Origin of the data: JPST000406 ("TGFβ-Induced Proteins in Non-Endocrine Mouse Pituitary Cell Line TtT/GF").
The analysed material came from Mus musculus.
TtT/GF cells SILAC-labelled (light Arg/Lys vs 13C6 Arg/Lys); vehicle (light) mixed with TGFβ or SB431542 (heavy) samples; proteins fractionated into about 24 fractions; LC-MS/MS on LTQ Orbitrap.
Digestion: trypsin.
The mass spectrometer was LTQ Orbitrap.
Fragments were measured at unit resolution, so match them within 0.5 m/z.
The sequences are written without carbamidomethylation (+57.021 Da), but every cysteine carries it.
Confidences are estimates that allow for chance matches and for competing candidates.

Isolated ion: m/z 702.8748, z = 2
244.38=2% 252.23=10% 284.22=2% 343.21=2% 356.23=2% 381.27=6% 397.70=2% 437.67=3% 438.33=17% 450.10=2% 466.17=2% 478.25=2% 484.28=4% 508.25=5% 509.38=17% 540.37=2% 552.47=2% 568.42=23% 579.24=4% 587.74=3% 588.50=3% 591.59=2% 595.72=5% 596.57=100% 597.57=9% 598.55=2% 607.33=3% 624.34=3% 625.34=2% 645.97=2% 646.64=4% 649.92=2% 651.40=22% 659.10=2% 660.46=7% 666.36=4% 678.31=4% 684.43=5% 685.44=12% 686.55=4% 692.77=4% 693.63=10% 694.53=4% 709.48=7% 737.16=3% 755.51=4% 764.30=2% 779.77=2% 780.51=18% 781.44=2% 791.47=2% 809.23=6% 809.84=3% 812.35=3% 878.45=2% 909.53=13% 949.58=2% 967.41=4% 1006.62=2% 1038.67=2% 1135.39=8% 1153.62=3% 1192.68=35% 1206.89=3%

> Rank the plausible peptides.
  LVGPEEALSAGEAR(+6), 99%

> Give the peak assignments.
y2 or b3-H2O (252.23); y3 (381.27); y4 (438.33); b5-H2O (478.25); y5 (509.38); y11++ (568.42); y6 (596.57); y6 iso1 (597.57); b6-H2O (607.33); b6 (625.34); y7 (709.48); y8 (780.51); y8 iso1 (781.44); b8-H2O (791.47); b9-H2O (878.45); y9 (909.53); b10-H2O (949.58); b11-H2O (1006.62); y10 (1038.67); b12 (1153.62); y12 (1192.68)